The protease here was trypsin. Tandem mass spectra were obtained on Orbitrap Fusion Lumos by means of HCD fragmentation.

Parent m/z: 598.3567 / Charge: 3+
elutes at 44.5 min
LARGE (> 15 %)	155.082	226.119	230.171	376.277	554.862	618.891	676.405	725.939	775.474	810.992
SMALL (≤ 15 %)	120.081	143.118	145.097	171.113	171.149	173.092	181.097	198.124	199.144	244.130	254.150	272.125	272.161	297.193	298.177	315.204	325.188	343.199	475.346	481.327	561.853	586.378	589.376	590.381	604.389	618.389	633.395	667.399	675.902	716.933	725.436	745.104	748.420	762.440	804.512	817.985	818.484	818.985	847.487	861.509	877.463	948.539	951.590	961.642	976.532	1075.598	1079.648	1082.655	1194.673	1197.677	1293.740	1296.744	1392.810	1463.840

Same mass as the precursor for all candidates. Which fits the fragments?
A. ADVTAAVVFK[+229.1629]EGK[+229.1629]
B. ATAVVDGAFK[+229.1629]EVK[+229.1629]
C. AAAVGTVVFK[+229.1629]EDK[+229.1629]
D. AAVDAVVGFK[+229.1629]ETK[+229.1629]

The answer is ATAVVDGAFK[+229.1629]EVK[+229.1629], option B.

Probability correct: 99%
Identified fragments:
- 120.081: immonium F
- 143.118: AV-28 internal
- 145.097: a2
- 155.082: b2-18
- 171.113: AV internal
- 171.149: VV-28 internal
- 173.092: b2
- 199.144: VV internal
- 226.119: b3-18
- 230.171: intact tag
- 244.130: b3
- 254.150: TAV-18 internal
- 272.125: VDG internal
- 272.161: TAV internal
- 315.204: a4
- 325.188: b4-18
- 343.199: b4
- 376.277: y1
- 475.346: y2
- 481.327: y4^2
- 554.862: y5^2
- 586.378: y3-18
- 590.381: y6^2
- 604.389: y3
- 618.891: y7^2
- 633.395: GAFK[+229.1629] internal
- 667.399: y8-18^2
- 676.405: y8^2
- 716.933: y9-18^2
- 725.939: y9^2
- 775.474: y10^2
- 810.992: y11^2
- 861.509: y12^2
- 961.642: y4